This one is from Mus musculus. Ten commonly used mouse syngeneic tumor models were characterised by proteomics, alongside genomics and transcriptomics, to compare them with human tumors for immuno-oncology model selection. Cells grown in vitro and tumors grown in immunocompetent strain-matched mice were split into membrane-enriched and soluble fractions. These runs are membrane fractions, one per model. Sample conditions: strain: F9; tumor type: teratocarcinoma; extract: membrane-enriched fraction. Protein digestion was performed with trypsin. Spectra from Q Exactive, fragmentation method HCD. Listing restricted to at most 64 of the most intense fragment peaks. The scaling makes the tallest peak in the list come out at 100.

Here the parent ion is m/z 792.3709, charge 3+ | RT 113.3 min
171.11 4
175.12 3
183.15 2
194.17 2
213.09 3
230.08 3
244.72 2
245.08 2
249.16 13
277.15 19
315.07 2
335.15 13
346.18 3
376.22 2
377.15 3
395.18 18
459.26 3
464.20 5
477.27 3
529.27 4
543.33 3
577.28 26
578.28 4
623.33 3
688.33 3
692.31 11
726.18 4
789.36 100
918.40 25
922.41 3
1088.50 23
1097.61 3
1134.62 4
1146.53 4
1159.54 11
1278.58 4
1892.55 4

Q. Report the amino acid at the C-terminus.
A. The residue is arginine (R).

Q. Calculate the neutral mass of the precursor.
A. It is 2374.091 Da, since (m/z − 1.00728) × 3 gives that value.

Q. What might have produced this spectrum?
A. LYVTYFGGDEAAGLEPDLEC(cam)R
Assignment confidence: 99%
Alternatives: nothing close

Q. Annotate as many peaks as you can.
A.
ion	m/z
y6	789.36
y4	577.28
y7	918.40
y9	1088.50
b2	277.15
y6++	395.18
a2	249.16
y2	335.15
y5	692.31
y10	1159.54
y3	464.20
internal-GL	171.11
b4	477.27
y1	175.12
internal-PD	213.09
internal-GGD	230.08
b4-H2O	459.26
internal-FGGD	377.15
b3	376.22
internal-DE	245.08

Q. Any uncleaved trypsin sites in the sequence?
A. No missed sites.